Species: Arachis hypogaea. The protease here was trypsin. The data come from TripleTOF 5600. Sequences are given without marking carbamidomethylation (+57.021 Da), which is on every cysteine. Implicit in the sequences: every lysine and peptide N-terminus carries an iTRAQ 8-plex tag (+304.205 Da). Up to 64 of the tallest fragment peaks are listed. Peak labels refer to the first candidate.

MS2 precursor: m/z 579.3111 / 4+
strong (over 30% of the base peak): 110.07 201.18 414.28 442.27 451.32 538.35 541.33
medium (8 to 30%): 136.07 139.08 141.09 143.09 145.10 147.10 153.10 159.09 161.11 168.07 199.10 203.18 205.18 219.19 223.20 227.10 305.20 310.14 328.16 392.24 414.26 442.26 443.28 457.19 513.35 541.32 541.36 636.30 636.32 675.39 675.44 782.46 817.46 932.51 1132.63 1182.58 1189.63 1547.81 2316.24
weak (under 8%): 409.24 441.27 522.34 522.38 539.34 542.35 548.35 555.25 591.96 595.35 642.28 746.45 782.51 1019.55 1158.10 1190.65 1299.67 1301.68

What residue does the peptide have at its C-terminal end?
Lysine, symbol K.

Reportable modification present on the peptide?
No, nothing to report.

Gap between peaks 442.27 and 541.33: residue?
A residue mass of 99.07, that of valine (V), matches the observed gap of 99.06.

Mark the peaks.
414.28 (a1); 442.27 (b1); 451.32 (y1); 457.19 (int. PETE); 513.35 (a2); 538.35 (y2); 541.33 (b2); 746.45 (y4); 932.51 (y6); 1019.55 (y7); 1132.63 (y8); 1182.58 (b8); 1189.63 (y9); 1299.67 (y10-H2O); 1547.81 (y12)

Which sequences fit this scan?
HVPETEQGLSDAAHSK (confidence 99%)

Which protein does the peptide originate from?
Semialdehyde dehydrogenase NAD-binding domain-containing protein (Ahy_A10g049498, A0A445B796), residues 248 to 263; number of other genes with the same peptide: 1.

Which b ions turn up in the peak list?
b1, b2 and b8.

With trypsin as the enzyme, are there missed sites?
It has none.

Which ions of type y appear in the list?
y1, y2, y4, y6, y7, y8, y9 and y12.